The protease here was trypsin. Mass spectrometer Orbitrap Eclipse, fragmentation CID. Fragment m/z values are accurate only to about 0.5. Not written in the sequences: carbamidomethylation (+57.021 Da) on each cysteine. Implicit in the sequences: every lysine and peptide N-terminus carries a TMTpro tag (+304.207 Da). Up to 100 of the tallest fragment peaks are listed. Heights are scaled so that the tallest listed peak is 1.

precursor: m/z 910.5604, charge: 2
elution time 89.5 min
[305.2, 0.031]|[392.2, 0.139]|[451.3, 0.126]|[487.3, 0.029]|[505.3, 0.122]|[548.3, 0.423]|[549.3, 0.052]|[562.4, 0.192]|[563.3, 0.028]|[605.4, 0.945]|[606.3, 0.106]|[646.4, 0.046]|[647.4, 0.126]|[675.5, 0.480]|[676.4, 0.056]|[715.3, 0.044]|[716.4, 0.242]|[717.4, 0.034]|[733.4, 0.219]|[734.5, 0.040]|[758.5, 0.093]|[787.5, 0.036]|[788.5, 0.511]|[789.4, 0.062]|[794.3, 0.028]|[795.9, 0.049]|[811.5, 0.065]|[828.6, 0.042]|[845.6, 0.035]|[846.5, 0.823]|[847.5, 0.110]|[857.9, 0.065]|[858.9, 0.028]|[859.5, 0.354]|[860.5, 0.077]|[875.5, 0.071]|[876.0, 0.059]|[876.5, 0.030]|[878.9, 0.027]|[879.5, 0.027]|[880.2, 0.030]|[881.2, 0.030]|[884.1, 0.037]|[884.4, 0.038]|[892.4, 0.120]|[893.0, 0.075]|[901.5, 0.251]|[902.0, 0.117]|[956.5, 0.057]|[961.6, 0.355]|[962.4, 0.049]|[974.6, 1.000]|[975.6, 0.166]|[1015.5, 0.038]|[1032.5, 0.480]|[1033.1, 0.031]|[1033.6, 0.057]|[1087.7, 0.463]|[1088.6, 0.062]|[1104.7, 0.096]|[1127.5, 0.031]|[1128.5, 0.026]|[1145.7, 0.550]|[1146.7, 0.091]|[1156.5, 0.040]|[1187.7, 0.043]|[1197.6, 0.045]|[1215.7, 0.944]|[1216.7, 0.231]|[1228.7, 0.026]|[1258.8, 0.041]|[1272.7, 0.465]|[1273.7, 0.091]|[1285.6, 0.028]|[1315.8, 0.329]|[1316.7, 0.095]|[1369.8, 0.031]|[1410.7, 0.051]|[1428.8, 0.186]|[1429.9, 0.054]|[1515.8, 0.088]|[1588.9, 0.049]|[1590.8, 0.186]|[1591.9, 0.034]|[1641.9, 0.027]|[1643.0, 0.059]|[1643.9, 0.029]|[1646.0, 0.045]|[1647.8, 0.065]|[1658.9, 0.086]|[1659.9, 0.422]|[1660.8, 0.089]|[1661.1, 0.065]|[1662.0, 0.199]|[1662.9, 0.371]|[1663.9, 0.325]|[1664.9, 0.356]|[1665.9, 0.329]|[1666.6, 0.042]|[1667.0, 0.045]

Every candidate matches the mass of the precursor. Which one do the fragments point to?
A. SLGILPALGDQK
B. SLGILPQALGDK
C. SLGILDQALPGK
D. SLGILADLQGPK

Choice D, SLGILADLQGPK. Tally of matched b and y ions: 14 for A, 14 for B, 16 for C and 23 for D.

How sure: 0.99
Identified fragments:
451.3,y1 +K
548.3,y2 +P
605.4,y3 +G
733.4,y4 +Q
846.5,y5 +L
961.6,y6 +D
1032.5,y7 +A
1145.7,y8 +L
1258.8,y9 +I
1315.8,y10 +G
1428.8,y11 +L
392.2,b1 +S
505.3,b2 +L
562.4,b3 +G
675.5,b4 +I
788.5,b5 +L
859.5,b6 +A
974.6,b7 +D
1087.7,b8 +L
1215.7,b9 +Q
1272.7,b10 +G
1369.8,b11 +P
716.4,y4-NH3
828.6,y5-H2O
1015.5,y7-NH3
1410.7,y11-H2O
487.3,b2-H2O
956.5,b7-H2O
1197.6,b9-H2O
647.4,a4
1187.7,a9
901.5,prec-H2O²⁺
549.3,y2 isotope
563.3,b3 isotope
606.3,y3 isotope
676.4,b4 isotope
717.4,y4-NH3 isotope
734.5,y4 isotope
789.4,b5 isotope
847.5,y5 isotope
860.5,b6 isotope
962.4,y6 isotope
975.6,b7 isotope
1088.6,b8 isotope
1146.7,y8 isotope
1216.7,b9 isotope
1273.7,b10 isotope
1316.7,y10 isotope
1429.9,y11 isotope